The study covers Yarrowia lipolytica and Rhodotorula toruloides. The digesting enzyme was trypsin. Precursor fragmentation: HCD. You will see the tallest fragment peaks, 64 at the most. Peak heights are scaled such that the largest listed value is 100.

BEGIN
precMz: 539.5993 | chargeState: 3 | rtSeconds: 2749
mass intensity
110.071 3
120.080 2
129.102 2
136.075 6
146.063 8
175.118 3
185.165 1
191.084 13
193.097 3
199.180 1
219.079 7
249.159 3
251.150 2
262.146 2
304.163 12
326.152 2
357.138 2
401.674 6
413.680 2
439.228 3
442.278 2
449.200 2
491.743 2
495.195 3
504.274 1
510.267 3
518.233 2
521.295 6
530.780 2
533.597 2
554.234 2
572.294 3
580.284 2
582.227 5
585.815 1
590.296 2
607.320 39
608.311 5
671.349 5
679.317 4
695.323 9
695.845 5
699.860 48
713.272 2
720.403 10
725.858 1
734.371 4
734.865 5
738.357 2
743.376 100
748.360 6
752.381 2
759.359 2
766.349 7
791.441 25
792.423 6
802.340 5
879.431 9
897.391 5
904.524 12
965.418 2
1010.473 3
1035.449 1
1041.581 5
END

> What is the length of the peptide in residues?
It has 15 residues.

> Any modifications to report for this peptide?
No, none to report.

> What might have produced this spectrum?
MSGGNEHLALPAYTR
Confidence: almost certain

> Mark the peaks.
- y1, 175.118
- y3, 439.228
- y4, 510.267
- y5, 607.320
- y5++, 304.163
- y6, 720.403
- y7, 791.441
- y8, 904.524
- y9, 1041.581
- y9++, 521.295
- y10++, 585.815
- y12++, 671.349
- y13++, 699.860
- y14++, 743.376
- b2, 219.079
- b7, 713.272
- b7++, 357.138
- b8++, 413.680
- b9, 897.391
- b9++, 449.200
- b10, 1010.473
- y5-NH3, 590.296
- y14-H2O++, 734.371
- y14-NH3++, 734.865
- a2, 191.084
- precursor-H2O+++, 533.597
- int. HL, 251.150
- imm(H), 110.071
- imm(Y), 136.075

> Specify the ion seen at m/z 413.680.
At m/z 413.680: b8++, corresponding to the first 8 residues (MSGGNEHL), charge 2+.